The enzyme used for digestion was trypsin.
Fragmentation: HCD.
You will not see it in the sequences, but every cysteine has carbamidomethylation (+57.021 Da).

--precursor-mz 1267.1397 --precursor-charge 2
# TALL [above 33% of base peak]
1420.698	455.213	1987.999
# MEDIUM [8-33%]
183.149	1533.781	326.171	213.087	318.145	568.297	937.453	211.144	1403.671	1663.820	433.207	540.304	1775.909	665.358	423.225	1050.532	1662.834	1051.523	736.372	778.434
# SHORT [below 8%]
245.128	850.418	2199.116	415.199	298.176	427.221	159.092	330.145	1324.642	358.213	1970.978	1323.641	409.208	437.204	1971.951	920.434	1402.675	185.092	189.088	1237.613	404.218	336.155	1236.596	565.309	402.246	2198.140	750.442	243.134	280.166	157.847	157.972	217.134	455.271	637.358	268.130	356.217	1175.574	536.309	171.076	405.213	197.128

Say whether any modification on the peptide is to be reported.
No modifications to list.

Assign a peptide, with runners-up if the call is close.
  STFPLPDLELPSWLSNGNYRVQ (99%)

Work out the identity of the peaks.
{"159.092": "imm W", "171.076": "b2-18", "183.149": "internal-PL-28", "185.092": "internal-PS", "189.088": "b2", "211.144": "internal-PL", "213.087": "internal-PD", "217.134": "internal-FP-28", "243.134": "internal-LE", "245.128": "internal-FP", "280.166": "internal-LPS-18", "298.176": "internal-LPS", "318.145": "b3-18", "326.171": "internal-LPD", "336.155": "b3", "356.217": "internal-LEL", "358.213": "internal-FPL", "402.246": "y3", "405.213": "a4", "415.199": "b4-18", "423.225": "internal-PLPD", "427.221": "internal-ELPS", "433.207": "b4", "455.213": "internal-PDLE", "536.309": "internal-PLPDL", "565.309": "y4", "568.297": "internal-PDLEL", "736.372": "y6", "850.418": "y7", "920.434": "y8-17", "937.453": "y8", "1050.532": "y9", "1236.596": "y10", "1323.641": "y11", "1324.642": "y11 M+1", "1402.675": "y12-18", "1403.671": "y12-17", "1420.698": "y12", "1533.781": "y13", "1662.834": "y14", "1775.909": "y15", "1970.978": "y17-17", "1987.999": "y17", "2198.140": "y19"}

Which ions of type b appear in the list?
b2, b3 and b4.

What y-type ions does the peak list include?
y3, y4, y6, y7, y8, y9, y10, y11, y12, y13, y14, y15, y17 and y19.

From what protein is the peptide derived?
GM2 activator protein (GM2A, Q3S4D6), residues 150 to 171.

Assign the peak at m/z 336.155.
You are looking at b3 at m/z 336.155, which corresponds to the first 3 residues (STF), charge 1+.